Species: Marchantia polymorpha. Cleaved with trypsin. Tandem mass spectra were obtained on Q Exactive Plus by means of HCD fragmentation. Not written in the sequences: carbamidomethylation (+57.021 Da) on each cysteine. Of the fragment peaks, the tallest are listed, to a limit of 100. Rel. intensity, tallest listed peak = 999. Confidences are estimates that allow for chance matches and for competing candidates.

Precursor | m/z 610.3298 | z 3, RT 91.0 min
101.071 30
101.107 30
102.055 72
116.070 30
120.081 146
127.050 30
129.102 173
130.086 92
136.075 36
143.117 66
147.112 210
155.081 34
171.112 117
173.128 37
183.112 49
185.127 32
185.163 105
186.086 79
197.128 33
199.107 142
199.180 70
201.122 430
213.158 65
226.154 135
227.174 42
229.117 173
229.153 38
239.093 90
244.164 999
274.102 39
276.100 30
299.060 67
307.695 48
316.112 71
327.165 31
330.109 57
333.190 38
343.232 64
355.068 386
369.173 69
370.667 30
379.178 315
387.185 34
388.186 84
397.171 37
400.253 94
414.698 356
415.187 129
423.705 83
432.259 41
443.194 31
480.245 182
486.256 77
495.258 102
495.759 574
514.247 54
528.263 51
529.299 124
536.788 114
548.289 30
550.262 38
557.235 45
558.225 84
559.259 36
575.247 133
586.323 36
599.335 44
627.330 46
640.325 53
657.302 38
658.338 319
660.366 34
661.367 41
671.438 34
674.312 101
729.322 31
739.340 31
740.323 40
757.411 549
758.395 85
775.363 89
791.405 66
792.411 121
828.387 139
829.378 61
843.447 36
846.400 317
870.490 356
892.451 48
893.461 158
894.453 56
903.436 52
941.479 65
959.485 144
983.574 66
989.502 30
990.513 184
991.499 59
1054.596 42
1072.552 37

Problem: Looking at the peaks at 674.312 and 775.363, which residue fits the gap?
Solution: It works out to 101.051, which fits threonine (T) (residue mass 101.048).

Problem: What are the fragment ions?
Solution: a1 = 101.071; imm K = 101.107; imm E = 102.055; y1-H2O = 129.102; y1-NH3 = 130.086; y1 = 147.112; y2-H2O = 226.154; y2 = 244.164; b2 = 276.100; internal EEG = 316.112; b3-NH3 = 330.109; y3 = 343.232; internal DVTA = 387.185; y4 = 400.253; b4-NH3 = 443.194; y5 = 529.299; b5-H2O = 557.235; b5-NH3 = 558.225; b5 = 575.247; y6-H2O = 640.325; y6 = 658.338; b6 = 674.312; y7 = 757.411; b7 = 775.363; b8-H2O = 828.387; b8-NH3 = 829.378; b8 = 846.400; y8 = 870.490; b9-H2O = 941.479; b9 = 959.485; y9 = 983.574

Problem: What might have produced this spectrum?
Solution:
1. QM(ox)ALDVTALLVEEGVPK (0.99)

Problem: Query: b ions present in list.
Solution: b2, b5, b6, b7, b8 and b9.

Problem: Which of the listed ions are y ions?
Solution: y1, y2, y3, y4, y5, y6, y7, y8 and y9.